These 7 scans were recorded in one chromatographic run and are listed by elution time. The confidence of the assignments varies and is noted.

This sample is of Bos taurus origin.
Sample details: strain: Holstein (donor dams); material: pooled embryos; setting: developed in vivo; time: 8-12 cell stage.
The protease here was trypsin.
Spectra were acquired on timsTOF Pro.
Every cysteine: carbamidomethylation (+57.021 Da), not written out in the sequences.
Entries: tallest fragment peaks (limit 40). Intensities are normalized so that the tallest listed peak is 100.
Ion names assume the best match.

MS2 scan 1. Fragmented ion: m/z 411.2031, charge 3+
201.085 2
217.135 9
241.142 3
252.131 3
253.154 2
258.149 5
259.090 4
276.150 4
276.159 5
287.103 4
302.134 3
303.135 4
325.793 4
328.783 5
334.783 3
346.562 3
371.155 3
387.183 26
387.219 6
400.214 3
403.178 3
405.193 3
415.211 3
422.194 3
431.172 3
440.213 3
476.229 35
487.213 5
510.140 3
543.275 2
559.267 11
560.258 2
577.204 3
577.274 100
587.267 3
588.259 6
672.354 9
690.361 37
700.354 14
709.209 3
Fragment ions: none made
Rank 1: not identified

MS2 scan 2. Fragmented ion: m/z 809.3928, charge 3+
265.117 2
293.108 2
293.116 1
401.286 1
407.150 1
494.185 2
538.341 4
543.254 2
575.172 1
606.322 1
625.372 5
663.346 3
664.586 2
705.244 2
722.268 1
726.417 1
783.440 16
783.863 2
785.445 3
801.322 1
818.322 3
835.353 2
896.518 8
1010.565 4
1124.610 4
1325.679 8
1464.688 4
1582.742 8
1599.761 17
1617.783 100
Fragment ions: none made
Rank 1: not identified

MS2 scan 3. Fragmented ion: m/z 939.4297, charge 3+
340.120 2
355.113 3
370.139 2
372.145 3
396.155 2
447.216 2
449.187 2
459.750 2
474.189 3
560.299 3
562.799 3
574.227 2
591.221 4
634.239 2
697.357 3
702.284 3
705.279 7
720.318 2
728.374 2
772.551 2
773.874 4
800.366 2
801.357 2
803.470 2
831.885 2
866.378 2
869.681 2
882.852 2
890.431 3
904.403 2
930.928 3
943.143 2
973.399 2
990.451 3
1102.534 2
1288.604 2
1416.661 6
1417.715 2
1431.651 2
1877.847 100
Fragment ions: none made
Rank 1: no peptide assigned

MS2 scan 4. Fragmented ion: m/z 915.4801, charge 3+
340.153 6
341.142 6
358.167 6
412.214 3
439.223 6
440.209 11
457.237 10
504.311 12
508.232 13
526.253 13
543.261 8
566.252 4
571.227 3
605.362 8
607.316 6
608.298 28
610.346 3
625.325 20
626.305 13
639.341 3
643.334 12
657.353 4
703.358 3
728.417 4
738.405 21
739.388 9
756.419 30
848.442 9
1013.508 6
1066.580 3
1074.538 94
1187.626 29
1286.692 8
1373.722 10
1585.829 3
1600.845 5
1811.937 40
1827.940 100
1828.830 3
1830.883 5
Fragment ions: none made
Rank 1: unassigned

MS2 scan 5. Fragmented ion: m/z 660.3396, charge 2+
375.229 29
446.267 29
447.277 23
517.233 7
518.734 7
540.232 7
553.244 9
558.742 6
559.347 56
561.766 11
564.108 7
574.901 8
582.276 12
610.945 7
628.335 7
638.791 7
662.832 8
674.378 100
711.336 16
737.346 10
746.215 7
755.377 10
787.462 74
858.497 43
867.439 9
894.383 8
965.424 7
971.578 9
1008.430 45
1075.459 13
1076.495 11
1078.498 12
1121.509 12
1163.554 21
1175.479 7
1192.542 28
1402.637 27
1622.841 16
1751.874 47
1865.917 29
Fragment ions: none made
Rank 1: unidentified

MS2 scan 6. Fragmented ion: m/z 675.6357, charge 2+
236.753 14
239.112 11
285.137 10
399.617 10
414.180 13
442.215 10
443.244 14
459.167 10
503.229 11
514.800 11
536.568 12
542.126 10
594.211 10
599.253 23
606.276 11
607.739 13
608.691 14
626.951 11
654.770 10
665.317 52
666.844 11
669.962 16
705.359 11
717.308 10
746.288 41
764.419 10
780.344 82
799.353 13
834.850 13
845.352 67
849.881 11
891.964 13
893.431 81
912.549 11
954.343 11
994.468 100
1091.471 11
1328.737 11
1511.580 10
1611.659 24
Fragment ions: none made
Rank 1: no reliable match

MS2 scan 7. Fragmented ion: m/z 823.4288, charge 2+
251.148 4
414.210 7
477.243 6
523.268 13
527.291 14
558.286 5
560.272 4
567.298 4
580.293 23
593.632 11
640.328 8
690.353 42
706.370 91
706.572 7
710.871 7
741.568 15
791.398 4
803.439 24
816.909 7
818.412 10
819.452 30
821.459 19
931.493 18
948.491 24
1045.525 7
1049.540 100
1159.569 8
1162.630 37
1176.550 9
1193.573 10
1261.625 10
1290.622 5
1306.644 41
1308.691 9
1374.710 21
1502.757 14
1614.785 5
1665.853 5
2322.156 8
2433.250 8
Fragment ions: none made
Rank 1: no reliable match